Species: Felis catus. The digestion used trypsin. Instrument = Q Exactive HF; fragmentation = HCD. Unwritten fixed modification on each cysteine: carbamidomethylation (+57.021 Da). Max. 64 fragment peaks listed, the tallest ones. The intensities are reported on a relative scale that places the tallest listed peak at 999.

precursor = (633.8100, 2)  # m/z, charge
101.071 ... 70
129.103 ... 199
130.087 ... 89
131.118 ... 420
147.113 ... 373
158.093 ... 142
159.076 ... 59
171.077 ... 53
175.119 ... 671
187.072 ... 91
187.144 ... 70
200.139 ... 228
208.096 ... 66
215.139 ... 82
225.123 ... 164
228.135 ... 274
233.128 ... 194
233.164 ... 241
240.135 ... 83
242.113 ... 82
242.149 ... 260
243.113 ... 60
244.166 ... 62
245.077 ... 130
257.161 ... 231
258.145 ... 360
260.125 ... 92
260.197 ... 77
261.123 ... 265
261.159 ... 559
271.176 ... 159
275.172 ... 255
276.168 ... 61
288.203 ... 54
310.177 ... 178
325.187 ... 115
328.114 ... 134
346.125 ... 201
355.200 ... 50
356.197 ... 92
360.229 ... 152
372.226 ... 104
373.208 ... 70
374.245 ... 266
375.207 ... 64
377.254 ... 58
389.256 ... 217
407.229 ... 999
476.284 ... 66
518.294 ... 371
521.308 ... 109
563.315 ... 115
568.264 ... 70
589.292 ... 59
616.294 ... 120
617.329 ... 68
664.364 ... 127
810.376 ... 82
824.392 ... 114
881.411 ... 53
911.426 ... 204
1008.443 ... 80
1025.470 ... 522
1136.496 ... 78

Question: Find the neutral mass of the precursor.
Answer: 1265.605 Da, which is the difference m/z − 1.00728 multiplied by 2.

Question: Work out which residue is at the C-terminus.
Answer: R (arginine).

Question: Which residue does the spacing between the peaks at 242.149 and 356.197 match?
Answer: Delta = 114.048; match: asparagine (N) (residue mass 114.043).

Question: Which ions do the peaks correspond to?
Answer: imm Q 101.071, y1-NH3 158.093, y1 175.119, b2-NH3 225.123, b2 242.149, y2 276.168, b3 356.197, y3-NH3 372.226, y3 389.256, y4 476.284, y5 563.315, y10-H2O++ 568.264, y6 664.364, y7 824.392, y8 911.426, y9-NH3 1008.443, y9 1025.470, y10-NH3 1136.496

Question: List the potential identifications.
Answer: LQNSCTSSITR
Match confidence: 99%
Next best: none

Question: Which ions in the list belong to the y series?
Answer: y1, y2, y3, y4, y5, y6, y7, y8 and y9.

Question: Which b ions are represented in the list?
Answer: b2 and b3.